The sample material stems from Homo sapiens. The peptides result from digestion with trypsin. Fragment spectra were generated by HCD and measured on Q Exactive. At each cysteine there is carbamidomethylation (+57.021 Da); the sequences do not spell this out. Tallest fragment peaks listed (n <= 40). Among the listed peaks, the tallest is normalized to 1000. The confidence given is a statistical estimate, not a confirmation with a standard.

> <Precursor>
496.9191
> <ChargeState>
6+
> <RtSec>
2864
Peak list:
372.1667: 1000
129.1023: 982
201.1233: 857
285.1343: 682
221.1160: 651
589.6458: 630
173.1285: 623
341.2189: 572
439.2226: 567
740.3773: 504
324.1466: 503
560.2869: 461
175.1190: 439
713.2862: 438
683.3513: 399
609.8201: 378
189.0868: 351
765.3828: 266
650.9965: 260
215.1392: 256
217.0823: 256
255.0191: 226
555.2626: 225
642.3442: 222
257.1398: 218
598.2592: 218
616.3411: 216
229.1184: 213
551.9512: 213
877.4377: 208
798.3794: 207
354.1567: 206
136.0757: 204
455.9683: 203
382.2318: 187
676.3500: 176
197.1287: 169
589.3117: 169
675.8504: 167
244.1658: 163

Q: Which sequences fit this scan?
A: HFSPEDLTVKVQDDFVEIHGKHNER (confident, 99%)

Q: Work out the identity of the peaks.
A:
m/z 175.1190: y1
m/z 555.2626: y4
m/z 683.3513: y5
m/z 740.3773: y6
m/z 877.4377: y7
m/z 439.2226: y7++
m/z 560.2869: y9++
m/z 609.8201: y10++
m/z 798.3794: y13++
m/z 650.9965: y16+++
m/z 285.1343: b2
m/z 372.1667: b3
m/z 598.2592: b5
m/z 713.2862: b6
m/z 354.1567: b3-H2O
m/z 257.1398: a2
m/z 173.1285: int TV-CO
m/z 197.1287: int LT-H2O
m/z 201.1233: int TV
m/z 215.1392: int LT
m/z 229.1184: int DL

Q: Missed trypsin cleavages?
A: The count is 2, after K10 and K21.